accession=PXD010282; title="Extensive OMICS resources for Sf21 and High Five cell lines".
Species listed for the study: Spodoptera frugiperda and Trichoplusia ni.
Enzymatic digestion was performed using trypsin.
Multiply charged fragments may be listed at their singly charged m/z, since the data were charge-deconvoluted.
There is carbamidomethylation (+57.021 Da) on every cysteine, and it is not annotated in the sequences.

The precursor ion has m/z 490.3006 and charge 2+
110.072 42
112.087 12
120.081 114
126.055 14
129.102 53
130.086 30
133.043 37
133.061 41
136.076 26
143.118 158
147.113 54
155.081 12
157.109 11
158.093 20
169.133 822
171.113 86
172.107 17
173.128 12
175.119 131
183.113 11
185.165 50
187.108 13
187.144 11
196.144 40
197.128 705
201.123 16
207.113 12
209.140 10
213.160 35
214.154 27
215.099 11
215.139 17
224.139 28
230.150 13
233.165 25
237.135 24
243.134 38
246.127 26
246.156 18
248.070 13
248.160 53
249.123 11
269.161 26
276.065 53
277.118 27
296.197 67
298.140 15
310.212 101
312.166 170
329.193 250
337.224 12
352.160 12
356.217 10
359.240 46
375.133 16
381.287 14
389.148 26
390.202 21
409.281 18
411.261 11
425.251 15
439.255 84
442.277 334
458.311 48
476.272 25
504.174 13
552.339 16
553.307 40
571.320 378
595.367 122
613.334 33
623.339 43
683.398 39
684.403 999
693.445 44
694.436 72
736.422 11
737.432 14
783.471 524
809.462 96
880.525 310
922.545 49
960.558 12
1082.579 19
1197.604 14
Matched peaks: y(1) +R 175.119, y(3) +PG 329.193, y(4) +I 442.277, y(5) +E 571.320, y(6) +L 684.403, y(7) +V 783.471, y(8) +P 880.525, b(2) +VP 197.128, b(3) +V 296.197, b(4) +L 409.281, y(1)-H2O 157.109, y(1)-NH3 158.093, y(3)-NH3 312.166, y(4)-NH3 425.251, y(5)-H2O 553.307, a(2) 169.133, a(4) 381.287, PG internal 155.081, VL-CO internal 185.165, VL internal 213.160, LE-CO internal 215.139, LE internal 243.134, PVL internal 310.212, LEI internal 356.217, PVLE internal 439.255, PVLEI internal 552.339, imm. R-NH3 112.087
Possible sequences:
  VPVLEIPGR, probability 99%
Mods: none
Molecular formula: C45H78N12O12
Theoretical neutral mass: 978.5862 Da
Explained intensity: 73%
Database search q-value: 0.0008
Precursor neutral mass: 978.587 Da
Stretches of unproven order: P7-G8